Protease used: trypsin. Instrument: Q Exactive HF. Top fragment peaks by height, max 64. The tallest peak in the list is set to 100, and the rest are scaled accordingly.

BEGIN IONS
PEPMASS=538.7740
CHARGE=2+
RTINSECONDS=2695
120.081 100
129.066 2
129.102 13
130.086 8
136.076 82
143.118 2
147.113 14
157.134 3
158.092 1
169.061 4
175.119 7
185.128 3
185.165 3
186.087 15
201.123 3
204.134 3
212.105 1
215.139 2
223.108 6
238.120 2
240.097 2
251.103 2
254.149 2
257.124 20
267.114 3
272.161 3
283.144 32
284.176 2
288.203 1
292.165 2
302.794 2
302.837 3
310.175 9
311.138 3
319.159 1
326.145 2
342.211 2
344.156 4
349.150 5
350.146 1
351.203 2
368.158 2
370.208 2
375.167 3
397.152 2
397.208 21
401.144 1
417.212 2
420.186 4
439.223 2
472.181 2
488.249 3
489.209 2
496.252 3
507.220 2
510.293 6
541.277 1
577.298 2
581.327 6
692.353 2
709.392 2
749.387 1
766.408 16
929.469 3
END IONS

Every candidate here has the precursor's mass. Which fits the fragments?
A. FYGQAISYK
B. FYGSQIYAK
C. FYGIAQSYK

Select A (FYGQAISYK).

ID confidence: 0.99
Interpreted peaks:
  120.081 Imm-F
  136.076 Imm-Y
  283.144 a2
  397.208 y3
  257.124 internal-GQA
  766.408 y7
  186.087 internal-GQ
  147.113 y1
  129.102 y1-H2O
  310.175 y2
  130.086 y1-NH3
  510.293 y4
  581.327 y5
  223.108 internal-SY-CO
  349.150 internal-YGQ
  420.186 internal-YGQA
  272.161 internal-AIS
  311.138 b2
  929.469 y8
  201.123 internal-IS
  157.134 internal-AI-CO
  185.128 internal-AI
  692.353 y6-NH3
  254.149 internal-AIS-H2O
  292.165 y2-H2O
  251.103 internal-SY
  368.158 b3
  370.208 internal-GQAI
  709.392 y6
  749.387 y7-NH3
  350.146 b3-H2O
  158.092 internal-GQ-CO